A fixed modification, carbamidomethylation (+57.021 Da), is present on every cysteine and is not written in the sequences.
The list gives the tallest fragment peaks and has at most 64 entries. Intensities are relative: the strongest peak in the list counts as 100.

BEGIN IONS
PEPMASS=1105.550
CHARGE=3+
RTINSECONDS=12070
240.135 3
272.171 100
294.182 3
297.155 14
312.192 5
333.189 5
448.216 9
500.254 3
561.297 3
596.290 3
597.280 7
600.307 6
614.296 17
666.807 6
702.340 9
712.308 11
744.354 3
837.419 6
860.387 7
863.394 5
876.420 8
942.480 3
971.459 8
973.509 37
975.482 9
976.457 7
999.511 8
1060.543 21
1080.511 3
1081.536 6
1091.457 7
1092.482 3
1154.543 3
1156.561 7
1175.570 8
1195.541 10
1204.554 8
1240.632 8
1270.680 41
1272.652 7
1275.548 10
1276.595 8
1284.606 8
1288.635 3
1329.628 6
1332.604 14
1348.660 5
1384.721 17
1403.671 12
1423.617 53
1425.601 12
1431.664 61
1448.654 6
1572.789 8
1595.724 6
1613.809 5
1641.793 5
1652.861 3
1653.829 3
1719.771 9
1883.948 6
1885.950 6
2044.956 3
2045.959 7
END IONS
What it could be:
  FGAGGAGYSHADLAGVPLTGMNPLSPYLNVDPR, 0.90
Modifications: none | Monoisotopic mass: 3313.6190 Da | Share of listed intensity explained: 57% | Bonds covered: 12 of 32 | Protein match: Mitochondrial import inner membrane translocase subunit Tim23 (TIMM23, O14925) | Location: 19-51 | Protein's organism: Homo sapiens | Neutral mass: 3313.628 Da | Order taken from the database: F1-D12, A14-G15, P17-L18, G20-M21, P23-L24, P26-L28, N29-D31, P32-R33
Annotation:
272.171: y2
600.307: y5
973.509: y8
1060.543: y9
1270.680: y11
1384.721: y12
1572.789: y14
837.419: y15²⁺
1883.948: y17
942.480: y17²⁺
1091.457: b12
1204.554: b13
1332.604: b15
666.807: b15²⁺
1431.664: b16
1641.793: b18
2044.956: b22
1403.671: a16
1613.809: a18
294.182: internal-PLT-H2O
312.192: internal-PLT
500.254: internal-PLTGM
614.296: internal-PLTGMN
702.340: internal-PYLNVD
2045.959: b22 isotope

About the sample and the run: The analysed material came from Homo sapiens. Conditions of this sample: strain: OVISE; material: cultured cells; genotype: ARID1A mutant with tet-inducible wild-type ARID1A; treatment: vehicle (DMSO); time: 96 h; medium: RPMI 1640 with 10% fetal calf serum. Precursors were fragmented using HCD.